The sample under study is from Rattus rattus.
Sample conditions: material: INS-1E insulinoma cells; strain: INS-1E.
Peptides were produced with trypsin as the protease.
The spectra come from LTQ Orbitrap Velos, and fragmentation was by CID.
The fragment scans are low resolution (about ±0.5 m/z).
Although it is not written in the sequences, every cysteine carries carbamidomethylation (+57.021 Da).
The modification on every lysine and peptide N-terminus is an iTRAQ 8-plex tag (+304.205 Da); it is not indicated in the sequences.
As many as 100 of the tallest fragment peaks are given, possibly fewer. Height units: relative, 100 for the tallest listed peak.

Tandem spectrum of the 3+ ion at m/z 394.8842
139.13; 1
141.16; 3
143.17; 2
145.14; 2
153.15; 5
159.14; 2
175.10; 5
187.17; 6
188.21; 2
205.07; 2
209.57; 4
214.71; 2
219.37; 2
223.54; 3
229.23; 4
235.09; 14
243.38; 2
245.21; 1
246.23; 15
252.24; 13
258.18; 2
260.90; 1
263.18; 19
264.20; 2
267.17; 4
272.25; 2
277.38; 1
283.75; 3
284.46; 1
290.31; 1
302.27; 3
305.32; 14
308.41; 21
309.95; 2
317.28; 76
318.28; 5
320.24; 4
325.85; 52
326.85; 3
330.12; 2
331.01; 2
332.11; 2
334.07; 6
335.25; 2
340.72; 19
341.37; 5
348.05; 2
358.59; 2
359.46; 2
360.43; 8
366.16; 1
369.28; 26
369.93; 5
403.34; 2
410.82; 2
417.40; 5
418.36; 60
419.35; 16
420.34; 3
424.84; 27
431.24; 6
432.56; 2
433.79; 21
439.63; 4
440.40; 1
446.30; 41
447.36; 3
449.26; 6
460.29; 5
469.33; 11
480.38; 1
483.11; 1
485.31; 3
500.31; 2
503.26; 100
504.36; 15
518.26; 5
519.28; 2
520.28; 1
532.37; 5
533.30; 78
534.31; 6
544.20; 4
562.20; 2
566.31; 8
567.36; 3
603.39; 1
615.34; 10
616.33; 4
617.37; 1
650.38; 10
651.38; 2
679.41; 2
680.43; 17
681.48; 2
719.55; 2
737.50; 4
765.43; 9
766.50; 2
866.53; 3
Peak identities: 175.10 is y1+ | 229.23 is y2-NH3+ | 246.23 is y2+ | 252.24 is y5++ | 317.28 is y3+ | 325.85 is y6++ | 340.72 is b3++ | 369.28 is b4++ | 418.36 is b1+ | 419.35 is b1+ isotope | 424.84 is b5-H2O++ | 433.79 is b5++ | 446.30 is y4+ | 447.36 is y4+ isotope | 469.33 is b6++ | 485.31 is y5-H2O+ | 503.26 is y5+ | 504.36 is y5+ isotope | 533.30 is b2+ | 534.31 is b2+ isotope | 650.38 is y6+ | 651.38 is y6+ isotope | 680.43 is b3+ | 681.48 is b3+ isotope | 737.50 is b4+ | 765.43 is y7+ | 766.50 is y7+ isotope | 866.53 is b5+
Leading candidate: IDFGEAAR (prob. 99%)
PTMs: only the fixed ones; Monoisotopic mass: 1181.6347 Da; Error: -3.4 ppm; Explained intensity: 70%; Source protein: Guanine nucleotide-binding protein G(i) subunit alpha-3 (Gnai3, P08753); Measured neutral mass: 1181.631 Da; Residues the ladder does not order: none